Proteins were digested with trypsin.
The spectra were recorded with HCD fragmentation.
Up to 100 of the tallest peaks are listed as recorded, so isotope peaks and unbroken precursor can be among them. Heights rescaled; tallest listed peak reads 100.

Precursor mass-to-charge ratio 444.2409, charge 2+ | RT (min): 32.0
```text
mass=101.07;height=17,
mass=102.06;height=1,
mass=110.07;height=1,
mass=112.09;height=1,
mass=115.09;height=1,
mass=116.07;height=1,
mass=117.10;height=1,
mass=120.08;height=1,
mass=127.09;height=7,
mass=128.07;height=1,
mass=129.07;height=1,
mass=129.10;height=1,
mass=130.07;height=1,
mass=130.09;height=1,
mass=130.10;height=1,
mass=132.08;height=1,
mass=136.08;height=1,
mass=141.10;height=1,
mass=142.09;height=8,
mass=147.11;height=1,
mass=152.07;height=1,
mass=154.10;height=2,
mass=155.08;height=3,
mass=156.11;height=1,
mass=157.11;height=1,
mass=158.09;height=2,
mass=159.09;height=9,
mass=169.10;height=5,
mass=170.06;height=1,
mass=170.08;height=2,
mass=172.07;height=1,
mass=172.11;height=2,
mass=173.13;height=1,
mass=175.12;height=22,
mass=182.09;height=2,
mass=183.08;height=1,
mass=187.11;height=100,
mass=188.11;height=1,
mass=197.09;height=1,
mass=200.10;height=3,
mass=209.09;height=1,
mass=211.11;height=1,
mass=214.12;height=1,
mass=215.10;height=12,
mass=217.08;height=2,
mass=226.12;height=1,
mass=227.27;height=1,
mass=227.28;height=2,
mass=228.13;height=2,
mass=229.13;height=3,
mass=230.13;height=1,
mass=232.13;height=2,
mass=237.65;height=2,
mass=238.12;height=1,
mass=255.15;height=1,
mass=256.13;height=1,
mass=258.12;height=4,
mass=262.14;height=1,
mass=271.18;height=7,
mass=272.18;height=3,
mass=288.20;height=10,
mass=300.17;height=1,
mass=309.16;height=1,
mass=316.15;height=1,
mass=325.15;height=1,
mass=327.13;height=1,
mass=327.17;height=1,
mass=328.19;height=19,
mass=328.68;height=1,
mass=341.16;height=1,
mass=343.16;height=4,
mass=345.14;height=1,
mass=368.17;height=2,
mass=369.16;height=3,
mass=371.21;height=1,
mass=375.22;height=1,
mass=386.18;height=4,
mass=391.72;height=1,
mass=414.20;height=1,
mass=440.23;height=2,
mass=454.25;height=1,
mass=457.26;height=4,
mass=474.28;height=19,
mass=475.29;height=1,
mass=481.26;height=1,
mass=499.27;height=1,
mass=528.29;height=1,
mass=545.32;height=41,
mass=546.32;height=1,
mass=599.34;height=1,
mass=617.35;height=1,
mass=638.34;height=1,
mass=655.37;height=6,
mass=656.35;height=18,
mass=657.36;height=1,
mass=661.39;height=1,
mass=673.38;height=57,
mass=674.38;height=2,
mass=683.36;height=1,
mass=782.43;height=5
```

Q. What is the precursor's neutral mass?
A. Computed: 886.467 Da. Method: (m/z − 1.00728) × 2.

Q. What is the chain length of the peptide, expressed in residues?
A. 7 residues.

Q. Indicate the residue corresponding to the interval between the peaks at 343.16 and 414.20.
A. Difference 71.04, in line with alanine (A) (residue mass 71.04).

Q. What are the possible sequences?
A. DVQAWIR (secure)

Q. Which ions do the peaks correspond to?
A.
ion	m/z
imm(Q)	101.07
imm(R-NH3)	112.09
y1-H2O	157.11
y1-NH3	158.09
imm(W)	159.09
internal QA-CO	172.11
y1	175.12
a2	187.11
a2 isotope	188.11
b2-H2O	197.09
internal QA	200.10
b2	215.10
internal VQ	228.13
internal AW-CO	230.13
internal AW	258.12
y2-NH3	271.18
internal WI-CO	272.18
y2	288.20
internal WI	300.17
b3-H2O	325.15
y5-NH3 2+	328.68
b3	343.16
internal AWI	371.21
internal QAW	386.18
b4	414.20
y3-NH3	457.26
y3	474.28
y3 isotope	475.29
internal QAWI	499.27
y4-NH3	528.29
y4	545.32
y4 isotope	546.32
y5-NH3	656.35
y5-NH3 isotope	657.36
y5	673.38
y5 isotope	674.38

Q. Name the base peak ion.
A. Assignment for m/z 187.11: a2, i.e. the first 2 residues (DV), charge 1+, minus CO.

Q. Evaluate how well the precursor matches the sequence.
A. Calculated m/z: 444.2403; error: +1.3 ppm.

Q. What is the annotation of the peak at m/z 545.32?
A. The signal at m/z 545.32 corresponds to y4, namely the last 4 residues (AWIR), charge 1+.